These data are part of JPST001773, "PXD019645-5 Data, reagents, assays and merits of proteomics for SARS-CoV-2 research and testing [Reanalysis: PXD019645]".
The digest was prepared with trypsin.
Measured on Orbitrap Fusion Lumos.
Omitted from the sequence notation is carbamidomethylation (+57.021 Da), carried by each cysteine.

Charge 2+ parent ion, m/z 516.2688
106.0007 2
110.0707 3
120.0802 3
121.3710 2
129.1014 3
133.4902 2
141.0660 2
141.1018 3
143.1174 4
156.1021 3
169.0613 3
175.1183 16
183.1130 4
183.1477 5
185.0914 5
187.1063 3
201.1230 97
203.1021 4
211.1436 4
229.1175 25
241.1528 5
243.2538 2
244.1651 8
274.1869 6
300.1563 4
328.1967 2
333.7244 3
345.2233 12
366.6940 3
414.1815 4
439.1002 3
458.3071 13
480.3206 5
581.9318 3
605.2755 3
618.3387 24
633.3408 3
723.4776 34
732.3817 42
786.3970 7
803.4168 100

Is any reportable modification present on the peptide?
No, none to report.

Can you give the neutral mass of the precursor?
The calculation (m/z − 1.00728) × 2 returns 1030.523 Da.

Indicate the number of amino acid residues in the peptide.
Residues: 9.

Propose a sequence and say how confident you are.
DIANCLAVR
Assignment confidence: confident, 99%
Could also be: nothing close

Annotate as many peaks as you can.
803.4168 y7, 201.1230 a2, 732.3817 y6, 229.1175 b2, 618.3387 y5, 175.1183 y1, 458.3071 y4, 345.2233 y3, 786.3970 y7-NH3, 274.1869 y2, 300.1563 b3, 366.6940 y6^2+, 328.1967 y3-NH3

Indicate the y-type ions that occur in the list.
y1, y2, y3, y4, y5, y6 and y7.

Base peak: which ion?
The signal at m/z 803.4168 is annotated y7: the last 7 residues (ANCLAVR), charge 1+.